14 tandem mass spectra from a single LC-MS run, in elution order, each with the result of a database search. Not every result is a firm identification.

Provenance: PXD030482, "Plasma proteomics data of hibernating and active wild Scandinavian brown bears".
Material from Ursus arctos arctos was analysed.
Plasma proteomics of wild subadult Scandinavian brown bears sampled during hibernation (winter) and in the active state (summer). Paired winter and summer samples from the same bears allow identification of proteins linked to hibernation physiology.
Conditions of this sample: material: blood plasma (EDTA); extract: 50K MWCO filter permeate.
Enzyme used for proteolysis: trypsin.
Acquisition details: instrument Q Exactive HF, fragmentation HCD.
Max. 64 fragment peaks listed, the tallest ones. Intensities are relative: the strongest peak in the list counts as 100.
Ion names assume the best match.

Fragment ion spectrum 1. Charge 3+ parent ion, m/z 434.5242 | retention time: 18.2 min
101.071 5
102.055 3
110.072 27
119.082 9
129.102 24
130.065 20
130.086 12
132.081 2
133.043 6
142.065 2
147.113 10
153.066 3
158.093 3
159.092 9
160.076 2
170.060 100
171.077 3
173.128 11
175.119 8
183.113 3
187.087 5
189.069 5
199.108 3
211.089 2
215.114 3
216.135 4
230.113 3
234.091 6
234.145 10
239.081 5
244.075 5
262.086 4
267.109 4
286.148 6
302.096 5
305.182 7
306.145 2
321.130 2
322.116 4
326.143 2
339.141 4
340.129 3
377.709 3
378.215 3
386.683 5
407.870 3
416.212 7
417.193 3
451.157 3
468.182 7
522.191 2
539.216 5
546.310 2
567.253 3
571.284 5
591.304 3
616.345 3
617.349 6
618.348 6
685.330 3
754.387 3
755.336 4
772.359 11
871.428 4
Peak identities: -
Proposed peptide: no reliable match

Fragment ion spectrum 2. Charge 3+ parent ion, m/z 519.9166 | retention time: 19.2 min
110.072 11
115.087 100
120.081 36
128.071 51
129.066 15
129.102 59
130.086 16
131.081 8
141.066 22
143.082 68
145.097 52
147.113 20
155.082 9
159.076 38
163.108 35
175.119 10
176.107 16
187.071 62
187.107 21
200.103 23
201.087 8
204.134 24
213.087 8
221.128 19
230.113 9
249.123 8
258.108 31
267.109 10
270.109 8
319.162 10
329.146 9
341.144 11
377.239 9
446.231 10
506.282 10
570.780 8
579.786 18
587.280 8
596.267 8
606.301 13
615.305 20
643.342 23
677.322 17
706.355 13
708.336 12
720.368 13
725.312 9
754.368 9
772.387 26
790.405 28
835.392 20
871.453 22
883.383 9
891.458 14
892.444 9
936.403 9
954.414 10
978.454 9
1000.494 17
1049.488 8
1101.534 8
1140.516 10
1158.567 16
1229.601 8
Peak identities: -
Proposed peptide: no reliable match

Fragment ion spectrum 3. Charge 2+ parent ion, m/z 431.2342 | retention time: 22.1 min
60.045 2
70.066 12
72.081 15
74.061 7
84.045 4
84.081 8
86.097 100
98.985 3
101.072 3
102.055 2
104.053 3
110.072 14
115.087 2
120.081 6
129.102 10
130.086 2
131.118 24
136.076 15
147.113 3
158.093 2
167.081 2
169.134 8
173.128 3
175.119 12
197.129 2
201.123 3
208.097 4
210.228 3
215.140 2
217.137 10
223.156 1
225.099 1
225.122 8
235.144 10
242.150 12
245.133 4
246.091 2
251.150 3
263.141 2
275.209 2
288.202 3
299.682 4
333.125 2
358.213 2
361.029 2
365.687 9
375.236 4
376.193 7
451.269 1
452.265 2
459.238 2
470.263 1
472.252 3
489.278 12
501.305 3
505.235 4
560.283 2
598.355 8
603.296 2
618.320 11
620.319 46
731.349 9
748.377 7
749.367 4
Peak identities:
* 175.119 = y1
* 288.202 = y2
* 375.236 = y3
* 489.278 = y4
* 620.319 = y5
* 748.377 = y6
* 242.150 = b2
* 158.093 = y1-NH3
* 358.213 = y3-NH3
* 472.252 = y4-NH3
* 603.296 = y5-NH3
* 731.349 = y6-NH3
* 365.687 = y6-H2O(2+)
* 225.122 = b2-NH3
* 173.128 = int SL-CO
* 201.123 = int SL
* 246.091 = int MN
* 333.125 = int MNS
* 60.045 = immonium S
* 84.045 = immonium Q-NH3
* 86.097 = immonium L/I
* 101.072 = immonium Q
* 104.053 = immonium M
Proposed peptide: LQMNSLR, probability 99%
Elemental formula: C35H64N12O11S | Monoisotopic mass: 860.4538 Da | Mass error: +0.0 ppm

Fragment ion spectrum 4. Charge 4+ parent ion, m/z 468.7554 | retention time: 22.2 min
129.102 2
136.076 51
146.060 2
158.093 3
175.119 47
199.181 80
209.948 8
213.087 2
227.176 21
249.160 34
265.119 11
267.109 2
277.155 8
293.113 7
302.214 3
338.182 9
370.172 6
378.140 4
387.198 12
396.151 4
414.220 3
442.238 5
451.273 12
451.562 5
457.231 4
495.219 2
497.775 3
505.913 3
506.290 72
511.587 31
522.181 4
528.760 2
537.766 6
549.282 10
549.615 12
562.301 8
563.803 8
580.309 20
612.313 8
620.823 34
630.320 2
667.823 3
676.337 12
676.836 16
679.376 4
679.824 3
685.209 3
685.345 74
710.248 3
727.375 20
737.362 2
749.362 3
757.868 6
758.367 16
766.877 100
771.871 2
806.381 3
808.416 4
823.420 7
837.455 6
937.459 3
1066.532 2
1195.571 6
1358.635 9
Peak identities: -
Proposed peptide: no peptide assigned

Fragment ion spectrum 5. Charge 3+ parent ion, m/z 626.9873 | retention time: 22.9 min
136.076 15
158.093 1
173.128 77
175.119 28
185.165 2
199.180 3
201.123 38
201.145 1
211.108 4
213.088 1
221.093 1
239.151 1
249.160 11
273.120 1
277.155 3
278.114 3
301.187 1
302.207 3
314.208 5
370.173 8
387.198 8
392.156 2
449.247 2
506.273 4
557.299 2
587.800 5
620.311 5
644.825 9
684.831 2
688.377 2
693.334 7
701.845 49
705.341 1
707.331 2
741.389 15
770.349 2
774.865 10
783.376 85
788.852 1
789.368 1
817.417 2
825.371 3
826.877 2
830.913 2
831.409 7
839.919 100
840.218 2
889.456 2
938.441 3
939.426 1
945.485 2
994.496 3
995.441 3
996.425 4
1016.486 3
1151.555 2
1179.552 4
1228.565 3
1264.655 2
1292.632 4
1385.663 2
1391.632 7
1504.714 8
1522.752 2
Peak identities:
* 175.119 = y1
* 387.198 = y3
* 557.299 = y5
* 741.389 = y7
* 449.247 = y8(2+)
* 506.273 = y9(2+)
* 587.800 = y10(2+)
* 644.825 = y11(2+)
* 701.845 = y12(2+)
* 783.376 = y13(2+)
* 839.919 = y14(2+)
* 889.456 = y15(2+)
* 201.123 = b2
* 314.208 = b3
* 158.093 = y1-NH3
* 273.120 = y2-NH3
* 370.173 = y3-NH3
* 994.496 = y9-NH3
* 1385.663 = y12-NH3
* 693.334 = y12-NH3(2+)
* 774.865 = y13-NH3(2+)
* 830.913 = y14-H2O(2+)
* 831.409 = y14-NH3(2+)
* 173.128 = a2
* 213.088 = int PD
* 249.160 = int IY-CO
* 277.155 = int IY
* 278.114 = int YN
* 392.156 = int YNN
* 136.076 = immonium Y
Proposed peptide: TVIYNNYNRPSGIPDR, probability 75% or something else, probability 25%

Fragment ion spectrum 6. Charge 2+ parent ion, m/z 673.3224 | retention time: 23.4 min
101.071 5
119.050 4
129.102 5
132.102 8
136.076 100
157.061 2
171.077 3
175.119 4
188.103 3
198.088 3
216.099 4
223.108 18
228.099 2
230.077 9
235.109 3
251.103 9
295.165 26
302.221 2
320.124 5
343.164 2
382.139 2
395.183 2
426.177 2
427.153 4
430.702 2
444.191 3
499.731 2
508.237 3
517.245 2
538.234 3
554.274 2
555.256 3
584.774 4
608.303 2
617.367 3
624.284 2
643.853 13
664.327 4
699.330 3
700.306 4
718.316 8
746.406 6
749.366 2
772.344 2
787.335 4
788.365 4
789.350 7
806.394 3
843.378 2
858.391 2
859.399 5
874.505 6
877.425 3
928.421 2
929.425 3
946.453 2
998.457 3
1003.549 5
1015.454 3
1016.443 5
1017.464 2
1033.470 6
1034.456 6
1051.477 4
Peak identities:
* 132.102 = y1
* 295.165 = y2
* 216.099 = b2
* 444.191 = b4
* 806.394 = b7
* 877.425 = b8
* 1051.477 = b10
* 198.088 = b2-H2O
* 426.177 = b4-H2O
* 427.153 = b4-NH3
* 554.274 = b5-H2O
* 555.256 = b5-NH3
* 718.316 = b6-NH3
* 788.365 = b7-H2O
* 789.350 = b7-NH3
* 395.183 = b7-NH3(2+)
* 859.399 = b8-H2O
* 430.702 = b8-NH3(2+)
* 946.453 = b9-H2O
* 1033.470 = b10-H2O
* 1034.456 = b10-NH3
* 517.245 = b10-H2O(2+)
* 101.071 = a1
* 188.103 = a2
* 664.327 = p-H2O(2+)
* 223.108 = int SY-CO
* 235.109 = int YA
* 251.103 = int SY
* 136.076 = immonium Y
Proposed peptide: QSNNKYAASSYL, probability 99%
Elemental formula: C58H88N16O21 | Monoisotopic mass: 1344.6310 Da | Mass error: -0.6 ppm

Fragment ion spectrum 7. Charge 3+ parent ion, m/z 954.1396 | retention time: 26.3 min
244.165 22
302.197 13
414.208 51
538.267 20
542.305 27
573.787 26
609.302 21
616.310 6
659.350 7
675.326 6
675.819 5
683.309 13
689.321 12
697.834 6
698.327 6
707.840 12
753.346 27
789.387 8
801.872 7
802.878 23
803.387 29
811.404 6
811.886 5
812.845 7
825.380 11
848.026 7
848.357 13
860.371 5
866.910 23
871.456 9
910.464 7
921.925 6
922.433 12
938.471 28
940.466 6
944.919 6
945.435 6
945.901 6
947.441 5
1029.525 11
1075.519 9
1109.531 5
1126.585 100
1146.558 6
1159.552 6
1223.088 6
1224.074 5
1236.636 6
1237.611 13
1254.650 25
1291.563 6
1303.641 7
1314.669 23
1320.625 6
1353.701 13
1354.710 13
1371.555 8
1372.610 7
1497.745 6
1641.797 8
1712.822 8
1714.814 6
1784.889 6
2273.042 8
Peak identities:
* 542.305 = y5
* 871.456 = y8
* 1029.525 = y10
* 1126.585 = y11
* 1254.650 = y12
* 1353.701 = y13
* 1641.797 = y15
* 1712.822 = y16
* 1223.088 = y24(2+)
* 414.208 = b4
* 683.309 = b7
* 825.380 = b9
* 938.471 = b10
* 1075.519 = b11
* 538.267 = b11(2+)
* 1146.558 = b12
* 573.787 = b12(2+)
* 609.302 = b13(2+)
* 689.321 = b14(2+)
* 753.346 = b15(2+)
* 802.878 = b16(2+)
* 866.910 = b17(2+)
* 1236.636 = y12-H2O
* 1237.611 = y12-NH3
* 1714.814 = b17-H2O
* 1354.710 = y13 13C
Proposed peptide: RAADGPDAALHAAC[+57.0215]QVQPSATLDAAQPR isolated at M+2, probability 99%
Elemental formula: C118H192N40O41S | Monoisotopic mass: 2857.3889 Da

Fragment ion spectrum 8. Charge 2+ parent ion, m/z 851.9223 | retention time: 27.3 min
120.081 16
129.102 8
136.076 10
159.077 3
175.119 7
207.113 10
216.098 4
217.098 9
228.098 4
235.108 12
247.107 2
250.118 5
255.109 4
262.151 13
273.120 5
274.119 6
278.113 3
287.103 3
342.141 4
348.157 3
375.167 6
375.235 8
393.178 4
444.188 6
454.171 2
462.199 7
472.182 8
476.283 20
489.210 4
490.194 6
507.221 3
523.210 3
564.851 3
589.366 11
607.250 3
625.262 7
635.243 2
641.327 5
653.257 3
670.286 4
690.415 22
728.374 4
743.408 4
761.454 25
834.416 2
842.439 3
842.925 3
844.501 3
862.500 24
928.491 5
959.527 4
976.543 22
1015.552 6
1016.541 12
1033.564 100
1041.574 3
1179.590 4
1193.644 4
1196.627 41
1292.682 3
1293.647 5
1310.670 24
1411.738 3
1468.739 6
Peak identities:
* 175.119 = y1
* 262.151 = y2
* 375.235 = y3
* 476.283 = y4
* 589.366 = y5
* 690.415 = y6
* 761.454 = y7
* 862.500 = y8
* 976.543 = y9
* 1033.564 = y10
* 1196.627 = y11
* 1310.670 = y12
* 1468.739 = y14
* 235.108 = b2
* 393.178 = b4
* 507.221 = b5
* 670.286 = b6
* 1015.552 = y10-H2O
* 1016.541 = y10-NH3
* 1179.590 = y11-NH3
* 1293.647 = y12-NH3
* 217.098 = b2-H2O
* 274.119 = b3-H2O
* 375.167 = b4-H2O
* 489.210 = b5-H2O
* 490.194 = b5-NH3
* 653.257 = b6-NH3
* 207.113 = a2
* 842.925 = p-H2O(2+)
* 159.077 = int GT
* 216.098 = int TN
* 250.118 = int NY-CO
* 255.109 = int GTN-H2O
* 273.120 = int GTN
* 278.113 = int NY
* 120.081 = immonium F
* 136.076 = immonium Y
Proposed peptide: FSGTNYGNTATLTISR, probability 75% or something else, probability 25%

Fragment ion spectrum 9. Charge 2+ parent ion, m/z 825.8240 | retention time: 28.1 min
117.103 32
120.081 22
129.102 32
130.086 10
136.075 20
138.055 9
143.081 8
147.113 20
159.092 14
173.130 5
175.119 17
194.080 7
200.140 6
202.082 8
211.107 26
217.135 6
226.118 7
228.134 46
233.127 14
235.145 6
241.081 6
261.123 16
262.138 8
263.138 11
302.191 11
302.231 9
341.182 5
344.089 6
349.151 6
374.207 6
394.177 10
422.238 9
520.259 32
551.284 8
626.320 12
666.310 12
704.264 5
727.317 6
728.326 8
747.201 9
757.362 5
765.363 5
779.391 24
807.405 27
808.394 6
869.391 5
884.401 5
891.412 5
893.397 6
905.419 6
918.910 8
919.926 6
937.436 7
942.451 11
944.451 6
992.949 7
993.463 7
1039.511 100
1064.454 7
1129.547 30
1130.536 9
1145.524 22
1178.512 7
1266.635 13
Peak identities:
* 147.113 = y1
* 262.138 = y2
* 626.320 = y5
* 757.362 = y6
* 1064.454 = y8
* 344.089 = b3
* 747.201 = b6
* 129.102 = y1-H2O
* 130.086 = y1-NH3
* 120.081 = immonium F
Proposed peptide: C[+39.9949]AEENC[+57.0215]FMHQVDK, probability 40% or something else, probability 60%

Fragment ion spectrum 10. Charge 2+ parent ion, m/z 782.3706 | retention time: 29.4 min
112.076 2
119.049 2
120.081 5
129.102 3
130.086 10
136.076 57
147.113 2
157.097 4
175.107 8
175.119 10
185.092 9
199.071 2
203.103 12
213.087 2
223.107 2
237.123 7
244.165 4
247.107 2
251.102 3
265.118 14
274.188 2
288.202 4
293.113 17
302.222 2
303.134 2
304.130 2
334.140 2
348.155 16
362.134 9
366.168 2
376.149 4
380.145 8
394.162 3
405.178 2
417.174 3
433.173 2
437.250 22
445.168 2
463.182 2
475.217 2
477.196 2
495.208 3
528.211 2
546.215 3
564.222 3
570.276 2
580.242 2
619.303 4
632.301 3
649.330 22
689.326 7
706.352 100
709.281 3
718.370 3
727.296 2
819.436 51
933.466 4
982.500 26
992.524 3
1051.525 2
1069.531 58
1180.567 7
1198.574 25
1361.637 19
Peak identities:
* 175.119 = y1
* 274.188 = y2
* 437.250 = y3
* 649.330 = y5
* 706.352 = y6
* 819.436 = y7
* 982.500 = y8
* 1069.531 = y9
* 1198.574 = y10
* 1361.637 = y11
* 203.103 = b2
* 366.168 = b3
* 495.208 = b4
* 632.301 = y5-NH3
* 689.326 = y6-NH3
* 1051.525 = y9-H2O
* 1180.567 = y10-H2O
* 185.092 = b2-H2O
* 348.155 = b3-H2O
* 477.196 = b4-H2O
* 727.296 = b6-H2O
* 175.107 = a2
* 213.087 = int PD
* 223.107 = int SY-CO
* 237.123 = int TY-CO
* 247.107 = int TY-H2O
* 251.102 = int SY
* 265.118 = int TY
* 293.113 = int YE
* 362.134 = int YES-H2O
* 376.149 = int PDY
* 380.145 = int YES
* 394.162 = int TYE
* 433.173 = int GPDY
* 475.217 = int PDYV
* 136.076 = immonium Y
Proposed peptide: TTYESYLGPDYVR, probability 99%
Elemental formula: C71H102N16O24 | Monoisotopic mass: 1562.7253 Da | Mass error: +0.9 ppm

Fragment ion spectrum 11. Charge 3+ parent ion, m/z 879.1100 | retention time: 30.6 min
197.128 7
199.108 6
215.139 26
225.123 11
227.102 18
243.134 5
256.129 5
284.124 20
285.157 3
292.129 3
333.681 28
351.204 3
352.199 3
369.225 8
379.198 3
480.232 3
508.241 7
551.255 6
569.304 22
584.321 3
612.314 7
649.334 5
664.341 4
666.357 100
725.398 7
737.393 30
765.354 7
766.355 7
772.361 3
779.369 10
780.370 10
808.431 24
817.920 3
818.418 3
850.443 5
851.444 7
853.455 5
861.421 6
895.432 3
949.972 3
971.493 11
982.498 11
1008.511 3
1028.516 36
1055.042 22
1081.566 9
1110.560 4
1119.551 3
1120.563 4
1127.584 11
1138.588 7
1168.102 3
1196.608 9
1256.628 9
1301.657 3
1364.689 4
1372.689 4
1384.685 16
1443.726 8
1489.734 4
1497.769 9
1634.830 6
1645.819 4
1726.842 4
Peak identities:
* 584.321 = y5
* 649.334 = y12(2+)
* 1726.842 = y17
* 851.444 = b8
* 664.341 = y6-NH3
* 895.432 = y9-NH3
* 1196.608 = y24-H2O(2+)
Proposed peptide: HSSKPNSLGVSN[+0.9840]GAEKKSGSPTHQAK isolated at M+1, probability 40% or HSSKPN[+0.9840]SLGVSNGAEKKSGSPTHQAK isolated at M+1, probability 15% or something else, probability 45%

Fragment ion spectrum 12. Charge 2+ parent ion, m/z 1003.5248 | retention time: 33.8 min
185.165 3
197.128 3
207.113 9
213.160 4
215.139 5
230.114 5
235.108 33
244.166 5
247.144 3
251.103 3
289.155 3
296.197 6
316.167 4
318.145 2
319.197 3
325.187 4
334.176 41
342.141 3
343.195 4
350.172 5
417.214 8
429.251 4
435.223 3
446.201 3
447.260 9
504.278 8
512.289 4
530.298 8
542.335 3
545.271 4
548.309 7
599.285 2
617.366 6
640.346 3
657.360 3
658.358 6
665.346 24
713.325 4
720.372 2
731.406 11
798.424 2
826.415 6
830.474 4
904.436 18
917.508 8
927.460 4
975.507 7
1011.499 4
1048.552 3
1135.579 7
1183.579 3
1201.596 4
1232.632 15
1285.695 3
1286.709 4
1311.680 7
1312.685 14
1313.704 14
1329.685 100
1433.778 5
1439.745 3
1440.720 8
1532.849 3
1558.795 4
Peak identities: -
Proposed peptide: unknown

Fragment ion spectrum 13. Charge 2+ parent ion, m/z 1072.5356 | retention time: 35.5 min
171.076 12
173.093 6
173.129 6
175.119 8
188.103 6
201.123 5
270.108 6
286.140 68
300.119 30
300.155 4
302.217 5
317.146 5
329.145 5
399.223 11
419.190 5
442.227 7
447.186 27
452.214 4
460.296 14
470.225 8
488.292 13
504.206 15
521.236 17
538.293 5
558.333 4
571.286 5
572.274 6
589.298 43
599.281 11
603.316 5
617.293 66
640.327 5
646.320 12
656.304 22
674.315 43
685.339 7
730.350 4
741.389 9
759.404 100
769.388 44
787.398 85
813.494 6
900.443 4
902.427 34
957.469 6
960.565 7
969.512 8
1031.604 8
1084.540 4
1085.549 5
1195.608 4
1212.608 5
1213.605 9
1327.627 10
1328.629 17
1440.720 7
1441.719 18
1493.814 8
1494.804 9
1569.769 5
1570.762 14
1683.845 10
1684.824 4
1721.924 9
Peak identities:
* 175.119 = y1
* 558.333 = y5
* 969.512 = y8
* 1084.540 = y9
* 1212.608 = y10
* 1327.627 = y11
* 1440.720 = y12
* 1569.769 = y13
* 201.123 = b2
* 442.227 = b5-H2O
* 173.129 = a2
* 1085.549 = y9 13C
* 1213.605 = y10 13C
* 1328.629 = y11 13C
* 1441.719 = y12 13C
* 1570.762 = y13 13C
Proposed peptide: LSSTALELDQDYTFGQVVR isolated at M+2, probability 80% or LSSTALELDQ[+0.9840]DYTFGQVVR isolated at M+1, probability 10%

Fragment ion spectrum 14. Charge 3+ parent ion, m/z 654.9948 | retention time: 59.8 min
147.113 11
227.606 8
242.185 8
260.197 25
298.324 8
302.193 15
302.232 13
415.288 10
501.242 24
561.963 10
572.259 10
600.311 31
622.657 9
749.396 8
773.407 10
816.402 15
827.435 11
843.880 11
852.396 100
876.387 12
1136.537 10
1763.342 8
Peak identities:
* 147.113 = y1
* 260.197 = y2
* 876.387 = y7
* 1136.537 = y9
* 501.242 = b5
* 600.311 = b6
* 827.435 = b8
* 852.396 = b15(2+)
* 242.185 = y2-H2O
* 843.880 = b15-NH3(2+)
Proposed peptide: RAGTDVINFLSNFMDLK plus a sodium ion in place of a proton (+21.982 Da), site not determined, probability 40% or something else, probability 60%